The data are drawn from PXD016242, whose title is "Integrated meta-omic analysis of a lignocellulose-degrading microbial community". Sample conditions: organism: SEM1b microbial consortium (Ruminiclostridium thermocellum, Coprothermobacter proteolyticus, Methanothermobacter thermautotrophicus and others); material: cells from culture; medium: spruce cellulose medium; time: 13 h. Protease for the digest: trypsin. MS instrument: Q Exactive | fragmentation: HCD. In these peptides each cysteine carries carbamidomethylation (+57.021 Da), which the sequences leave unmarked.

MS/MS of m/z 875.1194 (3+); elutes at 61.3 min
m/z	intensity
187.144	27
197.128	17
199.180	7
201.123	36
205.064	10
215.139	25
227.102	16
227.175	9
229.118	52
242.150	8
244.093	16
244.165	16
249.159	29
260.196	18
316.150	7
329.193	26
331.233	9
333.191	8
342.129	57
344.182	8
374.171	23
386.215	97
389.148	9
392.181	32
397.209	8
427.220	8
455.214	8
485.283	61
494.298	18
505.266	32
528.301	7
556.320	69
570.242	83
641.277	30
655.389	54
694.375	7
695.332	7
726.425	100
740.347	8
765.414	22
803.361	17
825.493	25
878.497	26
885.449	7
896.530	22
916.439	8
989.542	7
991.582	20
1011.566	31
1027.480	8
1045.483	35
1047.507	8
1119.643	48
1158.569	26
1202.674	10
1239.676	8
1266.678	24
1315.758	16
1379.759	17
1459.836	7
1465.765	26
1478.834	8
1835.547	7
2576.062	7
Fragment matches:
187.144  a2
197.128  b2-18
215.139  b2
227.102  internal PE
242.150  internal AVA
329.193  y3
342.129  internal PED
344.182  b3
386.215  y4
389.148  internal LCD
397.209  b4-18
455.214  internal IPED
485.283  y5
528.301  b5
556.320  y6
570.242  internal PEDLD
641.277  internal PEDLDA
655.389  y7
726.425  y8
803.361  b7
825.493  y9
896.530  y10
916.439  b8
1011.566  y11
1027.480  b9-18
1045.483  b9
1158.569  b10
1239.676  y13
1465.765  y15
Peptide: TLEALCDIEIPEDLDAVAVAVGPGR, 0.99
Modifications: only the fixed ones
Precursor error: +5.8 ppm
Intensity explained: 61%
Order taken from the database: T1-L2, A4-L5, C6-D7, P11-E12, D13-L14, P23-R25
Looks chimeric with: EVYIVGSGGQGVVLM[Oxidation]GALLAEAYALK (3+), giving b2 229.118, y2 260.196, y3 331.233, b3 392.181, y4 494.298, b4 505.266, y6 694.375, y7 765.414, y8 878.497, y9 991.582, b11 1047.507, y11 1119.643, y12 1266.678, y13 1379.759, y14 1478.834